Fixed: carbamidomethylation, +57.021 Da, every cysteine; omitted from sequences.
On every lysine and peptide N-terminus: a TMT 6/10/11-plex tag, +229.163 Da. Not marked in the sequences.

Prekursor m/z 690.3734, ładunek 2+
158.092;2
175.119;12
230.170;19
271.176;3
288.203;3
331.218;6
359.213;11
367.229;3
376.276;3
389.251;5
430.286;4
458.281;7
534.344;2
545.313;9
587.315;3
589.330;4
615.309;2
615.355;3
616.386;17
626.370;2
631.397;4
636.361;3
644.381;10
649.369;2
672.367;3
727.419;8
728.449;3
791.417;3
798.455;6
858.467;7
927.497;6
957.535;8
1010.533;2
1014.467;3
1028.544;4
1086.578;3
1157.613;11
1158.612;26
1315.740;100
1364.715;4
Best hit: EVSVM(+15.99)AETIR (very strong, 99%)
Theoretical neutral mass: 1378.7329 Da
Intensity explained: 47%
Backbone bonds with an ion: 8 of 9
Protein match: 3'-5' exoribonuclease HELZ2 (Helz2, E9QAM5)
Location: 398-407
Protein's organism: Mus musculus
Fragment assignments: y1 (175.119), y2 (288.203), y3 (389.251), y5 (589.330), b1 (359.213), b2 (458.281), b3 (545.313), b4 (644.381), b5 (791.417), y1-NH3 (158.092), y2-NH3 (271.176), y6-CH4SO (672.367), y8-CH4SO (858.467), y9-CH4SO (957.535), b4-H2O (626.370), b5-CH4SO (727.419), b6-CH4SO (798.455), b7-CH4SO (927.497), b8-CH4SO (1028.544), a1 (331.218), a2 (430.286), a4 (616.386), whole tag (230.170)

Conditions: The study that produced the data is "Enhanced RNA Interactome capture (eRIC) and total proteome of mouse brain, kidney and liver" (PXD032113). In terms of species, the sample is from Mus musculus. Ex vivo enhanced RNA interactome capture (eRIC) was used to define the RNA-bound proteomes of mouse brain, kidney and liver, comparing UV-crosslinked organ cryosections with non-crosslinked controls and with the total proteome input. Peptides were generated by digestion with trypsin. Data acquired on Orbitrap Fusion Lumos.